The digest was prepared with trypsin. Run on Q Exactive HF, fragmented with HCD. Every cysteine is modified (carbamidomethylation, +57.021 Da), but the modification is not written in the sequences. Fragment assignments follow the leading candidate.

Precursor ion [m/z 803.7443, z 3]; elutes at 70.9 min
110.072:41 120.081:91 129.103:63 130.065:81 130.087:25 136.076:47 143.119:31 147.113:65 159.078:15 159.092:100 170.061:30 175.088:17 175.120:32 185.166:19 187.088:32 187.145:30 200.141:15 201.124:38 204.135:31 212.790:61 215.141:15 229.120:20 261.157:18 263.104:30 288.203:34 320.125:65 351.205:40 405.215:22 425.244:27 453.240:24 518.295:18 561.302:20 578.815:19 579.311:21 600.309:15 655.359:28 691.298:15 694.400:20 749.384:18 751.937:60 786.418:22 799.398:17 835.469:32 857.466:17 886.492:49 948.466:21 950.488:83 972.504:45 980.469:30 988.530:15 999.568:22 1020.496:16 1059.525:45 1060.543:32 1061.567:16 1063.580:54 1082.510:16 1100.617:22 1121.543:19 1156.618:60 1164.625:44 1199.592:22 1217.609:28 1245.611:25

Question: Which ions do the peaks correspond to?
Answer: 129.103 is y1-H2O, 130.087 is y1-NH3, 136.076 is immonium Y, 147.113 is y1, 159.092 is immonium W, 185.166 is a2, 187.145 is y3^2, 694.400 is b6, 835.469 is y7, 857.466 is b7, 886.492 is y8-CH4SO, 950.488 is y8, 972.504 is b8, 1059.525 is b9, 1063.580 is y9, 1164.625 is y10, 1217.609 is a10, 1245.611 is b10

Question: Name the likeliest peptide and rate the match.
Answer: VIRNPNYDSWTIDSDIM[Oxidation]LIK (secure)

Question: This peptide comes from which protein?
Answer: Serine protease 59, tandem duplicate 2 isoform X1 (prss59.2, A0AC58HF42), residues 104 to 123.